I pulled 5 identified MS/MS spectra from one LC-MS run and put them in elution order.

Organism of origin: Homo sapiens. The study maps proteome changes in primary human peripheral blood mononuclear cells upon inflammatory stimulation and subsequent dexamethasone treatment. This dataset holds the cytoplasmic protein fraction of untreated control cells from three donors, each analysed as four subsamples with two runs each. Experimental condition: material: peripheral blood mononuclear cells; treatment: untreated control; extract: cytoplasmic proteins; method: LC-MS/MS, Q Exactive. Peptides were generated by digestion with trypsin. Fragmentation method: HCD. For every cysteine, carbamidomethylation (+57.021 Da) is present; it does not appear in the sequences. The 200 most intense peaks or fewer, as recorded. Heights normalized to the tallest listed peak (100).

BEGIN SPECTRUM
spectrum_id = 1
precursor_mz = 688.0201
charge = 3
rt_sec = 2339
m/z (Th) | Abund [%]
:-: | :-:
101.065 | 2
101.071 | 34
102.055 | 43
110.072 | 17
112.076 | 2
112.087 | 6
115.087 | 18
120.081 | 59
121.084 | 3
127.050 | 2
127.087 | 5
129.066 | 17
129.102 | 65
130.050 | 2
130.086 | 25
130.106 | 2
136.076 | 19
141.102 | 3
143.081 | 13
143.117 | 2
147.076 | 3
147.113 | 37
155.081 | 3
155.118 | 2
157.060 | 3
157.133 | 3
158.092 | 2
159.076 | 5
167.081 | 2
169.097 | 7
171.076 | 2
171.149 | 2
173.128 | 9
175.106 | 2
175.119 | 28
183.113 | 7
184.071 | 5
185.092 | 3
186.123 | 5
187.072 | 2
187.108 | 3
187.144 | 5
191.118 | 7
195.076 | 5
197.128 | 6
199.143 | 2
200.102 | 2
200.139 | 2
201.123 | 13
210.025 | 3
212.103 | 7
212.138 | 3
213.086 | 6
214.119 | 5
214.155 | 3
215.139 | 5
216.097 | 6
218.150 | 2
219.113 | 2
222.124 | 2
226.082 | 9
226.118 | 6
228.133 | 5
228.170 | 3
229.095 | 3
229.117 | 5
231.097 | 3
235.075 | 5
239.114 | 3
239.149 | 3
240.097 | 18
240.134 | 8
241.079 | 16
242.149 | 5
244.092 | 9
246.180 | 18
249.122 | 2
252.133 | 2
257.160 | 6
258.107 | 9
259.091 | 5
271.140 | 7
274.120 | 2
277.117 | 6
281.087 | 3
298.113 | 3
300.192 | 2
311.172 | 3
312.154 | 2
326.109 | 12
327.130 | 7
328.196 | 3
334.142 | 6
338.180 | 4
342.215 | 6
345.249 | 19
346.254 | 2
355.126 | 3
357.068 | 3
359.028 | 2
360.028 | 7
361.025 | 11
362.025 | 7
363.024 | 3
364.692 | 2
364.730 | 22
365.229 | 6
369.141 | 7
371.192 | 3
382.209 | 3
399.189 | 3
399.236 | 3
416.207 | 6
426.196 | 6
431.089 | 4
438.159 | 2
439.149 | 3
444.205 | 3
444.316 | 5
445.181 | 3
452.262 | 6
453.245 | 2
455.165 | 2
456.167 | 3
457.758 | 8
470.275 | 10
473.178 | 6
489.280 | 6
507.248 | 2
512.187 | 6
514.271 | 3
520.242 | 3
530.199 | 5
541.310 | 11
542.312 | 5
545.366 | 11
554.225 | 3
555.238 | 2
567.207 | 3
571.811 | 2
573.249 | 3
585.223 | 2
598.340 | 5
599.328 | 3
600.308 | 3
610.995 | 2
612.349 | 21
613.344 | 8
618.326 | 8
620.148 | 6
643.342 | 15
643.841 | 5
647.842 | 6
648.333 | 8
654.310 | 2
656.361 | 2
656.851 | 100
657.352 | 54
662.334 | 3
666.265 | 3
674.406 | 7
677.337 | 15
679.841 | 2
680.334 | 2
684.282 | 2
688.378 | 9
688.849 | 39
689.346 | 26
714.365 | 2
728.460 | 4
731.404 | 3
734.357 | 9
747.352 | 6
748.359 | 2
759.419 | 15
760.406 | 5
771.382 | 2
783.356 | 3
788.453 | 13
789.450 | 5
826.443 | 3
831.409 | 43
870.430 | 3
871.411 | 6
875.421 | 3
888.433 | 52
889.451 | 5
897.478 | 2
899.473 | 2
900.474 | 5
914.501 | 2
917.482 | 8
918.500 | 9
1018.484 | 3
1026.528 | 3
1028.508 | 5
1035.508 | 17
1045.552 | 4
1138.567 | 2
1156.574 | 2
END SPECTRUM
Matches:
#1 AAQKAAAFEEQENETVVVK: secure, 99%
Elemental formula: C89H144N24O32
Theoretical neutral mass: 2061.0378 Da
Intensity explained: 32%
Protein's organism: Homo sapiens
Precursor neutral mass: 2061.038 Da
Labelled peaks:
mz,ion
129.102,y1-H2O
120.081,immonium F
102.055,immonium E
147.113,y1
101.071,immonium Q
130.086,y1-NH3
612.349,b7
345.249,y3
246.180,y2
115.087,a2
759.419,b8
143.081,b2
788.453,y7
541.310,b6
545.366,y5
470.275,b5
173.128,y3^2+
917.482,y8
271.140,b3
191.118,b4-H2O^2+
674.406,y6
452.262,b5-H2O
342.215,int(KAAA)
542.312,b6 M+1
214.119,int(AAA)
444.316,y4
789.450,y7 M+1
900.474,y8-NH3
1045.552,y9
121.084,immonium F M+1
382.209,b4-NH3
228.170,y2-H2O
514.271,y9-H2O^2+
328.196,int(AQK)
399.236,b4
899.473,y8-H2O
453.245,b5-NH3
130.106,y1-H2O M+1
1156.574,y10-H2O
300.192,int(TVV)
346.254,y3 M+1

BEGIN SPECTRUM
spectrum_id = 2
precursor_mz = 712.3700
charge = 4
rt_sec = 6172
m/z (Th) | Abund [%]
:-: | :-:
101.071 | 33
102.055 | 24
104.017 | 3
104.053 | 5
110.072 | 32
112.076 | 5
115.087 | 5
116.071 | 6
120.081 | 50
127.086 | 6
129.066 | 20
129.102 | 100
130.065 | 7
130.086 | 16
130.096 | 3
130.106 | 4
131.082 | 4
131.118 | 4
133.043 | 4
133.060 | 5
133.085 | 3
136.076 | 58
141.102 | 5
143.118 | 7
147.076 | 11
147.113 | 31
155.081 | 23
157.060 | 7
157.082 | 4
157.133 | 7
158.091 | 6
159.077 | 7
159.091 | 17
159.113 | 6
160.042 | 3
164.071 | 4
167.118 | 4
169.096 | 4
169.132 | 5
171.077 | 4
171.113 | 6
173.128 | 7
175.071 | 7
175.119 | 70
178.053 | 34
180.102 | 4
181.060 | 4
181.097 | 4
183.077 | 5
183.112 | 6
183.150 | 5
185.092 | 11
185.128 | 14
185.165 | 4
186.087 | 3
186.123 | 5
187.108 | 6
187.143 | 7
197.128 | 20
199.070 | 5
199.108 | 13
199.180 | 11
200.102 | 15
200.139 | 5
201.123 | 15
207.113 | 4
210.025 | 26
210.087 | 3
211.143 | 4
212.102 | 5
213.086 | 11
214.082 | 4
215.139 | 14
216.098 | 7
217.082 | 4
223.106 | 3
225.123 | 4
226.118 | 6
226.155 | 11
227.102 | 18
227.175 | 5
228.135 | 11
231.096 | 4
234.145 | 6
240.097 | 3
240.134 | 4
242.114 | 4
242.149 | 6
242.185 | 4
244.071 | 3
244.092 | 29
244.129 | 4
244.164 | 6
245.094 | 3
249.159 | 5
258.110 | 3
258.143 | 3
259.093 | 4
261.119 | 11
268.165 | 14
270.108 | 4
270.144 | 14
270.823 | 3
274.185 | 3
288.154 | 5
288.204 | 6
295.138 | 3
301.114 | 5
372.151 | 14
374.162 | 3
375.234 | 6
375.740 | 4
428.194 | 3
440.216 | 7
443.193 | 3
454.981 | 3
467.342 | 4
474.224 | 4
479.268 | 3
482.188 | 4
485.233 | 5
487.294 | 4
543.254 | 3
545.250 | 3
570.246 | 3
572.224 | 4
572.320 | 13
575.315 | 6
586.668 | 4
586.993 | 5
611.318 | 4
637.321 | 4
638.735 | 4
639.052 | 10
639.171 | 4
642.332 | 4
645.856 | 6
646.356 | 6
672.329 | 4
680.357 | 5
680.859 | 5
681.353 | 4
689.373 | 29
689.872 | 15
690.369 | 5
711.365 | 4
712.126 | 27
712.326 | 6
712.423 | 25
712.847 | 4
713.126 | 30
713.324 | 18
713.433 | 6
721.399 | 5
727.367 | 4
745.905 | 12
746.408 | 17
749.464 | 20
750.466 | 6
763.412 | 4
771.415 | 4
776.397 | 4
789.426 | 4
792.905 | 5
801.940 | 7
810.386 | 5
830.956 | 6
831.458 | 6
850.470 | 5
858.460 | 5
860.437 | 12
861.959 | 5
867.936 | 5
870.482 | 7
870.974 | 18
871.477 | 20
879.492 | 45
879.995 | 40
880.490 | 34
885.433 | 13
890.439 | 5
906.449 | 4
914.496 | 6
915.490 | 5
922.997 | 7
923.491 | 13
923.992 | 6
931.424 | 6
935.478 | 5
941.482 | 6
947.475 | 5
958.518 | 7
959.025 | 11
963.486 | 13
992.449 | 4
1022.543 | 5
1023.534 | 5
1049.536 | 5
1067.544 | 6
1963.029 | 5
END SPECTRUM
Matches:
#1 AGDQLGSSSQASPGLLSFSVASASRPGRR: secure, 99%
Elemental formula: C118H196N40O42
Theoretical neutral mass: 2845.4431 Da
Intensity explained: 33%
Protein's organism: Homo sapiens
Precursor neutral mass: 2845.451 Da
Labelled peaks:
mz,ion
175.119,y1
120.081,immonium F
879.492,y17^2+
879.995,y17^2+ M+1
880.490,y17^2+ M+2
101.071,a2
244.092,b3
689.373,y13^2+
871.477,y17-NH3^2+ M+1
129.066,b2
870.974,y17-NH3^2+
746.408,y14^2+ M+1
130.086,y3^3+
689.872,y13^2+ M+1
268.165,int(PGL)
372.151,b4
923.491,y18^2+ M+1
572.320,y11^2+
745.905,y14^2+
959.025,y19^2+ M+1
216.098,a3
958.518,y19^2+
922.997,y18^2+
870.482,y17-H2O^2+
914.496,y18-NH3^2+
646.356,y12^2+ M+1
831.458,y16^2+ M+1
158.091,y1-NH3
923.992,y18^2+ M+2
645.856,y12^2+
830.956,y16^2+
931.424,b10
1022.543,y20^2+
485.233,b5
680.357,y13-H2O^2+
690.369,y13^2+ M+2
301.114,int(GDQ)
680.859,y13-H2O^2+ M+1
240.134,int(LGS-H2O)
586.668,y17^3+
242.114,int(SPG)
258.143,int(LGS)
245.094,b3 M+1
479.268,y9^2+

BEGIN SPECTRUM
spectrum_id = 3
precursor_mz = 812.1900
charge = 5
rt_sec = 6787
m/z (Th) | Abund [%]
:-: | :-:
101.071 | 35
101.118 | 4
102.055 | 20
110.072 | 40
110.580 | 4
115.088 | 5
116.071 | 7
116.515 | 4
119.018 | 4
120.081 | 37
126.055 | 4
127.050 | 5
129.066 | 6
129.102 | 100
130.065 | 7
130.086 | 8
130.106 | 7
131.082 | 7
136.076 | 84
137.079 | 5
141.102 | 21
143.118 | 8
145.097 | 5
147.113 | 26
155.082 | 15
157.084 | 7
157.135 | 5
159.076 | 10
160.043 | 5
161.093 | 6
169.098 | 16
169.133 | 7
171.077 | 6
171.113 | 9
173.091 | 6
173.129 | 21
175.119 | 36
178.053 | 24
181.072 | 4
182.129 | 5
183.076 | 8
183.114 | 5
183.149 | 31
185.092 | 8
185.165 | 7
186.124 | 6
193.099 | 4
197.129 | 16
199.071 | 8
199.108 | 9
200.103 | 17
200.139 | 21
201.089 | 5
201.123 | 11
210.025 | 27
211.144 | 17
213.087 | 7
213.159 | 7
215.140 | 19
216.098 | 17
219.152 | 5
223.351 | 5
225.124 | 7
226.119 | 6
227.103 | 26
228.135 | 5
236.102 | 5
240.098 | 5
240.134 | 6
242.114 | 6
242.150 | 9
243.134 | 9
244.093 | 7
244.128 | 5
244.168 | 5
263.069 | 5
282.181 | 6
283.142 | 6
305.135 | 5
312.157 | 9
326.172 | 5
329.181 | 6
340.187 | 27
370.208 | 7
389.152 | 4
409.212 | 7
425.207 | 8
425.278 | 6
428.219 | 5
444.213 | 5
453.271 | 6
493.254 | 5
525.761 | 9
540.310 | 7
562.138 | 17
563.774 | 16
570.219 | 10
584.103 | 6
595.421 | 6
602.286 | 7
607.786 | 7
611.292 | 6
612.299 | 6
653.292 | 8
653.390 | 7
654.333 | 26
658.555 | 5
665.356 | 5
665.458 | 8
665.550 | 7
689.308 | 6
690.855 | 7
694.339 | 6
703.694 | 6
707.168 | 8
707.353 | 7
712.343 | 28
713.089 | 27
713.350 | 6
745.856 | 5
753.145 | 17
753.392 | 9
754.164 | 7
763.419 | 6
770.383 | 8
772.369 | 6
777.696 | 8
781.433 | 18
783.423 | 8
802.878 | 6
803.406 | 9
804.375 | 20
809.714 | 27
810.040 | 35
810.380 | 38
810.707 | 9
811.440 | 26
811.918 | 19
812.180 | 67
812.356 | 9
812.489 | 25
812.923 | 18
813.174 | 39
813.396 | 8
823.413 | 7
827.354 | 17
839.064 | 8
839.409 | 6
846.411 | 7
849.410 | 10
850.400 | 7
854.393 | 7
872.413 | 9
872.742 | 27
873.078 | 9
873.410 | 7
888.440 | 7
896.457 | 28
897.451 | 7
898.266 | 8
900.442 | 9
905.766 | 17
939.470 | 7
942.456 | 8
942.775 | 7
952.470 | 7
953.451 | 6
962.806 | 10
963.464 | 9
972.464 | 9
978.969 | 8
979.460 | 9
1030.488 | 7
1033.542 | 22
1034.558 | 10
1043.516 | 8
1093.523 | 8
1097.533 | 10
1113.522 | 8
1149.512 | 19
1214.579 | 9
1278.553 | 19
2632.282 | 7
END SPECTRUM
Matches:
#1 IPEISIQDM(ox)TAQVTSPSGKTHEAEIVEGENHTYCIR: probable, 90%
Elemental formula: C171H274N48O62S2
Theoretical neutral mass: 4055.9205 Da
Intensity explained: 26%
Protein's organism: Homo sapiens
Precursor neutral mass: 4055.914 Da
Labelled peaks:
mz,ion
136.076,immonium Y
110.072,immonium H
175.119,y1
101.071,immonium Q
183.149,a2
712.343,y5
896.457,b8
809.714,y21^3+
340.187,b3
102.055,immonium E
1278.553,y10
1149.512,y9
781.433,b7
211.144,b2
849.410,y6
963.464,y7
872.413,y23^3+
1113.522,y19-NH3^2+
425.207,y6^2+
1093.523,y18^2+
1043.516,b9
540.310,b5
653.390,b6
370.208,int(PSGK)
425.278,a4
694.339,y5-H2O
713.350,y5 M+1
329.181,int(SIQ)
611.292,y4
453.271,b4
689.308,y11^2+
242.114,int(PSG)
745.856,y12^2+
137.079,immonium Y M+1
444.213,int(SIQD)

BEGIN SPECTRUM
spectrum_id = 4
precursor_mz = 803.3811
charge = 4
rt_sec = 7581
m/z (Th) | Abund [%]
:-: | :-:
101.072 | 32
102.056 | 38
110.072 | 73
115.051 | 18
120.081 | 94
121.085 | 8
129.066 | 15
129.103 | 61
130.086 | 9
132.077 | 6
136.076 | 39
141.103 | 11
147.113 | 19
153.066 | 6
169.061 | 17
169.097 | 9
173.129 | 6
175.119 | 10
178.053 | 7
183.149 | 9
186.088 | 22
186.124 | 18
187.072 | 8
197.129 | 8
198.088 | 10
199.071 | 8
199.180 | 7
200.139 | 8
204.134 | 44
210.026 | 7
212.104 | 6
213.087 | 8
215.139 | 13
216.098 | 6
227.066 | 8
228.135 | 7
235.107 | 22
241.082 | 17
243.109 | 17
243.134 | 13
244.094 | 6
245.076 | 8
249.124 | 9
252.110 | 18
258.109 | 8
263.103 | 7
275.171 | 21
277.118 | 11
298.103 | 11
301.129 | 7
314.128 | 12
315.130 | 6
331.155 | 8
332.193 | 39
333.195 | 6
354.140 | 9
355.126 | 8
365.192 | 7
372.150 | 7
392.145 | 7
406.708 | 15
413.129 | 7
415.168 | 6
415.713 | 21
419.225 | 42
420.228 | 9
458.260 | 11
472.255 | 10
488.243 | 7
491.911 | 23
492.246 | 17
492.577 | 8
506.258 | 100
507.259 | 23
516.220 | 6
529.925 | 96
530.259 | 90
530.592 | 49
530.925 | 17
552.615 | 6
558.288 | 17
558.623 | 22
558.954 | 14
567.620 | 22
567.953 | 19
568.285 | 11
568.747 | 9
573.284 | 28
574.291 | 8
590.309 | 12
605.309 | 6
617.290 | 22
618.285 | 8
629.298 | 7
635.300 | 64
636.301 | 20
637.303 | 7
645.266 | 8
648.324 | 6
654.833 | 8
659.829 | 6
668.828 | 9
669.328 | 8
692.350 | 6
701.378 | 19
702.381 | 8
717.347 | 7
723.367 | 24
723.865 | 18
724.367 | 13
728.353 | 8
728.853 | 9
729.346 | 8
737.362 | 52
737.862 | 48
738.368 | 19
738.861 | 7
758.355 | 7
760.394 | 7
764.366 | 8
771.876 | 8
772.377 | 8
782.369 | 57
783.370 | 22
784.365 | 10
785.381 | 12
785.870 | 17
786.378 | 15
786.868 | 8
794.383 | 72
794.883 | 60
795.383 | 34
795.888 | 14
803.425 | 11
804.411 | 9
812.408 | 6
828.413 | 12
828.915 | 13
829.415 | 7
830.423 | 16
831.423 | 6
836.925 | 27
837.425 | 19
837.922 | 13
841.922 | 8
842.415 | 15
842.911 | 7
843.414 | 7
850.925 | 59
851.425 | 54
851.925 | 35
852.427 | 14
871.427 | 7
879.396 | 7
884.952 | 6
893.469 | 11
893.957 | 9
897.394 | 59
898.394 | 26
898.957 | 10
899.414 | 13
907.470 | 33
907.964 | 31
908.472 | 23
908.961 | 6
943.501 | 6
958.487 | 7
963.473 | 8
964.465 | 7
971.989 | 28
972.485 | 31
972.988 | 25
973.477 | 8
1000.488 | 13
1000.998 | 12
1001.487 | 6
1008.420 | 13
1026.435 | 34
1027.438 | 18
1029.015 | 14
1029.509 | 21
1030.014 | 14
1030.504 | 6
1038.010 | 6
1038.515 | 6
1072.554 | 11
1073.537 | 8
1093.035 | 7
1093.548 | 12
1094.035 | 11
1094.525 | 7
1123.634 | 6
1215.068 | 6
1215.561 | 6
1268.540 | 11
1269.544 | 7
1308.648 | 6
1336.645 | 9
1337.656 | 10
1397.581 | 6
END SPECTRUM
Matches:
#1 (carb)-MRLEKEIETYHNLLEGGQEDFESSGAGK: secure, 99%
Elemental formula: C136H212N38O50S
Theoretical neutral mass: 3209.4935 Da
Intensity explained: 79%
Protein's organism: Homo sapiens
Precursor neutral mass: 3209.495 Da
Labelled peaks:
mz,ion
506.258,y6
529.925,b12^3+
120.081,immonium F
530.259,b12^3+ M+1
110.072,immonium H
794.383,b12^2+
635.300,y7
129.103,y1-H2O
794.883,b12^2+ M+1
897.394,y9
850.925,b13^2+
782.369,y8
851.425,b13^2+ M+1
737.362,b11^2+
530.592,b12^3+ M+2
737.862,b11^2+ M+1
204.134,y2
419.225,y5
136.076,immonium Y
332.193,y4
102.056,immonium E
851.925,b13^2+ M+2
1026.435,y10
795.383,b12^2+ M+2
907.470,b14^2+
101.072,immonium Q
907.964,b14^2+ M+1
972.485,b15^2+ M+1
573.284,b4
971.989,b15^2+
898.394,y9 M+1
972.988,b15^2+ M+2
908.472,b14^2+ M+2
491.911,b11^3+
507.259,y6 M+1
567.620,b13^3+
235.107,int(DF-CO)
186.088,int(GQ)
783.370,y8 M+1
617.290,y7-H2O
1029.509,b17^2+ M+1
275.171,y3
415.713,b6^2+
636.301,y7 M+1
147.113,y1
567.953,b13^3+ M+1
738.368,b11^2+ M+2
701.378,b5
252.110,int(HN)
115.051,int(GG)
1027.438,y10 M+1
186.124,y2-H2O
785.870,b12-NH3^2+
169.061,int(EG-H2O)
530.925,b12^3+ M+3
243.109,int(GGQ)
492.246,b11^3+ M+1
830.423,b6
406.708,b6-H2O^2+
842.415,b13-NH3^2+
129.066,int(GA)
786.378,b12-NH3^2+ M+1
852.427,b13^2+ M+3
1030.014,b17^2+ M+2
795.888,b12^2+ M+3
1029.015,b17^2+
1008.420,y10-H2O
215.139,int(LE-CO)
243.134,int(LE)
785.381,b12-H2O^2+
314.128,b2-NH3
568.285,b13^3+ M+2
277.118,int(FE)
1268.540,y13
1072.554,b8
898.957,b14-NH3^2+
1337.656,b10 M+1
472.255,b7^2+
198.088,int(SGA-H2O)
668.828,b10^2+
1336.645,b10
249.124,int(FE-CO)
568.747,y11-H2O^2+
130.086,y1-NH3
728.853,b11-NH3^2+
420.228,y5 M+1
728.353,b11-H2O^2+
200.139,int(NL-CO)
669.328,b10^2+ M+1
574.291,b4 M+1
121.085,immonium F M+1
492.577,b11^3+ M+2
841.922,b13-H2O^2+
245.076,int(ED)
258.109,int(QE)
963.473,b15-NH3^2+
187.072,int(EG)
331.155,b2
227.066,int(ED-H2O)
702.381,b5 M+1
842.911,b13-NH3^2+ M+1
1093.035,b18^2+
843.414,b13-NH3^2+ M+2
488.243,y6-H2O
263.103,int(DF)
637.303,y7 M+2
228.135,int(NL)
392.145,int(EDF)
301.129,int(YH)
1269.544,y13 M+1
372.150,int(EGGQ)
365.192,int(HNL)
831.423,b6 M+1
812.408,b6-H2O
943.501,b7
1215.068,b20^2+
315.130,int(GQE)
1215.561,b20^2+ M+1
659.829,b10-H2O^2+
333.195,y4 M+1
244.094,int(EGG)
648.324,b15^3+
605.309,b14^3+
216.098,int(SGA)
516.220,int(TYHN)
1397.581,y14

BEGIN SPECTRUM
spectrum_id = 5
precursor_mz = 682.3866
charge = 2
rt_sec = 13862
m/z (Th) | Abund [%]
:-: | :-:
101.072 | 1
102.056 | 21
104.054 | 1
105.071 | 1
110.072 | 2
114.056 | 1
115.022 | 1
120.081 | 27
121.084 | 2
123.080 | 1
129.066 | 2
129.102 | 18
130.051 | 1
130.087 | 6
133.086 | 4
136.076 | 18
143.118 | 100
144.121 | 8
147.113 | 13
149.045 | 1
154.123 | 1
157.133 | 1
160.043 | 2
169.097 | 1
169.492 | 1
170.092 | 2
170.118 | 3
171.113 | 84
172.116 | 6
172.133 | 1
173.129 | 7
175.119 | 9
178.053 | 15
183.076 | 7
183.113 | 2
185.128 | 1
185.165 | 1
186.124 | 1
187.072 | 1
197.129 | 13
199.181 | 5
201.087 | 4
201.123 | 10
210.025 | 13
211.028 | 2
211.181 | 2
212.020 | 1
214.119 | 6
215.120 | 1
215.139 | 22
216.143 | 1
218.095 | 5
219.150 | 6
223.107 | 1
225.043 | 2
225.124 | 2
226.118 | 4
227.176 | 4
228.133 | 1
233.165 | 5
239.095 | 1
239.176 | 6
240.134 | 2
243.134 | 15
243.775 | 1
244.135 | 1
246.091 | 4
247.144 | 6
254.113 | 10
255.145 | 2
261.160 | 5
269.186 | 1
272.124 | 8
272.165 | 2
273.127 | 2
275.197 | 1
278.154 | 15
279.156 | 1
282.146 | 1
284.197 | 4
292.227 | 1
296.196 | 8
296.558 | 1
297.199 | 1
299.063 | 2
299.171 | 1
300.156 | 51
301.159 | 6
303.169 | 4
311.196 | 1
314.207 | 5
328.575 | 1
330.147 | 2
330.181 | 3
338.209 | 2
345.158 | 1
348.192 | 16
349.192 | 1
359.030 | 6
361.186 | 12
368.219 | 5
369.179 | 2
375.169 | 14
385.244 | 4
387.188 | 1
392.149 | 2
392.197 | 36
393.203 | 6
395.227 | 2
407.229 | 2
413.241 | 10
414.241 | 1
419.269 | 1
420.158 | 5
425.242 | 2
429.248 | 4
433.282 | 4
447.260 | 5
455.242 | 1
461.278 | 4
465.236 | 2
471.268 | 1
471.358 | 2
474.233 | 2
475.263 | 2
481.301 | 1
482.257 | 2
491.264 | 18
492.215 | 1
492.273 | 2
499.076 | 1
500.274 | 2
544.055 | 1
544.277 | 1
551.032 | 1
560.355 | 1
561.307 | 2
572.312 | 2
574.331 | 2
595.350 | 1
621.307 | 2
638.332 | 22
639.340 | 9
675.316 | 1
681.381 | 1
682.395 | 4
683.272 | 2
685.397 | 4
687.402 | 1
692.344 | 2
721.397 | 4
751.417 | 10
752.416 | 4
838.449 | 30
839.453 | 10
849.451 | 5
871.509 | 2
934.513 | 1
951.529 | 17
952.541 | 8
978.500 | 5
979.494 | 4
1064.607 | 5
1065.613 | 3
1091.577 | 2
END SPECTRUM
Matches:
#1 GLEILSLFVNMK: secure, 99%
Elemental formula: C63H106N14O17S
Theoretical neutral mass: 1362.7581 Da
Intensity explained: 72%
Protein's organism: Homo sapiens
Precursor neutral mass: 1362.759 Da
Labelled peaks:
mz,ion
143.118,a2
171.113,b2
300.156,b3
392.197,y3
838.449,y7
120.081,immonium F
638.332,y5
215.139,int(LE-CO)
102.056,immonium E
491.264,y4
129.102,y1-H2O
951.529,y8
348.192,int(SLF)
278.154,y2
243.134,int(LE)
375.169,y3-NH3
147.113,y1
361.186,int(FVN)
201.123,int(LS)
413.241,b4
839.453,y7 M+1
751.417,y6
639.340,y5 M+1
952.541,y8 M+1
144.121,a2 M+1
296.196,int(ILS-H2O)
173.129,int(LS-CO)
172.116,b2 M+1
393.203,y3 M+1
301.159,b3 M+1
214.119,int(VN)
247.144,int(FV)
130.087,y1-NH3
219.150,int(FV-CO)
218.095,int(NM-CO)
314.207,int(ILS)
261.160,int(LF)
447.260,int(SLFV)
199.181,int(IL-CO)
233.165,int(LF-CO)
385.244,a4
461.278,int(LSLF)
246.091,int(NM)
752.416,y6 M+1
227.176,int(IL)
330.181,int(SLF-H2O)
121.084,immonium F M+1
183.113,int(LS-H2O)
621.307,y5-NH3
225.124,int(LE-H2O)
395.227,b4-H2O
186.124,int(VN-CO)
104.054,immonium M
244.135,int(LE) M+1
934.513,y8-NH3
279.156,y2 M+1
216.143,int(LE-CO) M+1
215.120,int(VN) M+1
595.350,b6-H2O
297.199,int(ILS-H2O) M+1
282.146,b3-H2O
414.241,b4 M+1
345.158,int(VNM)
349.192,int(SLF) M+1